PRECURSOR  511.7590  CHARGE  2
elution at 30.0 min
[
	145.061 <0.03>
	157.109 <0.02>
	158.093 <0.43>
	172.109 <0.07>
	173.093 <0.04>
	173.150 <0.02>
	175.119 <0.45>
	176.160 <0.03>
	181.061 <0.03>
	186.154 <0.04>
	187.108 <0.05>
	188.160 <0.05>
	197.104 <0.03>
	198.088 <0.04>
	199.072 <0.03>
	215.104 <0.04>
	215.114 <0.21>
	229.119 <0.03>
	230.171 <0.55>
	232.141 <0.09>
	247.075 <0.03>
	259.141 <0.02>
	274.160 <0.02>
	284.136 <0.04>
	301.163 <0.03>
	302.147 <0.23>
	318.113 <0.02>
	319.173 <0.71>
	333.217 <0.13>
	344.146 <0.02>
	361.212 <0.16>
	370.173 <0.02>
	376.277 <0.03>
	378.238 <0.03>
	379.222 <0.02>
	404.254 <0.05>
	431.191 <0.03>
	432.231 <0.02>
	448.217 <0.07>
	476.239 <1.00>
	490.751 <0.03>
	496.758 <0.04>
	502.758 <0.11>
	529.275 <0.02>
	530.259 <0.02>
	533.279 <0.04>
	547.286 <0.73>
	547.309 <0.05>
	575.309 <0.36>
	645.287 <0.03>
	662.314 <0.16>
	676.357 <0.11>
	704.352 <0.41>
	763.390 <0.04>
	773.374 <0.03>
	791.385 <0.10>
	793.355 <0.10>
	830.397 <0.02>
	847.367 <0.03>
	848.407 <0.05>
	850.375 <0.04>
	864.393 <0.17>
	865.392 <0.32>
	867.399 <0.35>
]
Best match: (tmt)-MDVESGR
Certainty: 0.99
Alternatives: none in contention
Theoretical neutral mass: 1021.5065 Da
Precursor mass error: -3.0 ppm
Intensity explained: 78%
Backbone bonds with an ion: 6 of 6
Protein match: Bent, isoform F (bt, D1YSG0)
Location: 4225-4231
Protein's organism: Drosophila melanogaster
Precursor neutral mass: 1021.503 Da
Marked peaks: 175.12 = y1, 232.14 = y2, 319.17 = y3, 448.22 = y4, 547.29 = y5, 662.31 = y6, 361.21 = b1, 476.24 = b2, 575.31 = b3, 704.35 = b4, 791.39 = b5, 848.41 = b6, 157.11 = y1-H2O, 158.09 = y1-NH3, 215.11 = y2-NH3, 301.16 = y3-H2O, 302.15 = y3-NH3, 431.19 = y4-NH3, 529.28 = y5-H2O, 530.26 = y5-NH3, 645.29 = y6-NH3, 773.37 = b5-H2O, 830.40 = b6-H2O, 333.22 = a1, 547.31 = a3, 676.36 = a4, 763.39 = a5, 502.76 = p-H2O^2, 145.06 = internal-SG, 187.11 = internal-DV-CO, 215.10 = internal-DV, 229.12 = internal-VE, 344.15 = internal-DVE, 230.17 = intact tag

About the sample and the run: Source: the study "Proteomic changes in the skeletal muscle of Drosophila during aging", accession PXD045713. Sample source (organism): Drosophila melanogaster. Conditions of this sample: run type: fraction series; strain: w1118; material: thorax (skeletal muscle), male; mixed conditions: age 1 week and 8 weeks; fraction: 2. Proteolysis was carried out with trypsin. Spectra were acquired by HCD fragmentation; the instrument was Orbitrap Fusion.